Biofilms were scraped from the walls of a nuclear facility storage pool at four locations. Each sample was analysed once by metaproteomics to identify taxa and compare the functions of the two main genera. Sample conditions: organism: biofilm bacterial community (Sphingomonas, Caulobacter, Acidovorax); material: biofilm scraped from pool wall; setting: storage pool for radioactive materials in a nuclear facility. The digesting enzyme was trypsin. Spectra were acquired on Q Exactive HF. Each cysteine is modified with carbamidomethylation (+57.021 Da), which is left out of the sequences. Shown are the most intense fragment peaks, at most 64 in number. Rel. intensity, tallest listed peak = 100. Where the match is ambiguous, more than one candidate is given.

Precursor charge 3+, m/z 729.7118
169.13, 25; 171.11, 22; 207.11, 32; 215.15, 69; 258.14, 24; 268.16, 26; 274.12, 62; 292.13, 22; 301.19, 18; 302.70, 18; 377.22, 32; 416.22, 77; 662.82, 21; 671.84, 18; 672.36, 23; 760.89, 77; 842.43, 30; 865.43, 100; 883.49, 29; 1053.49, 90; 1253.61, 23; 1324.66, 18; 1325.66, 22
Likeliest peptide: FSGLVYPVASLSTPNTHPGSR, 90%
PTMs: none | Mass error: +0.7 ppm | Intensity explained: 74% | Backbone bonds with an ion: 8 of 20 | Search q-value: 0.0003 | Observed mass: 2186.114 Da
Annotation: int(GL) = 171.11 | a2 = 207.11 | int(SGL) = 258.14 | int(PVA) = 268.16 | b3-H2O = 274.12 | b3 = 292.13 | y4 = 416.22 | y13++ = 662.82 | y15++ = 760.89 | y16++ = 842.43 | y8 = 865.43 | y10 = 1053.49 | y12 = 1253.61 | y13 = 1324.66 | y13 M+1 = 1325.66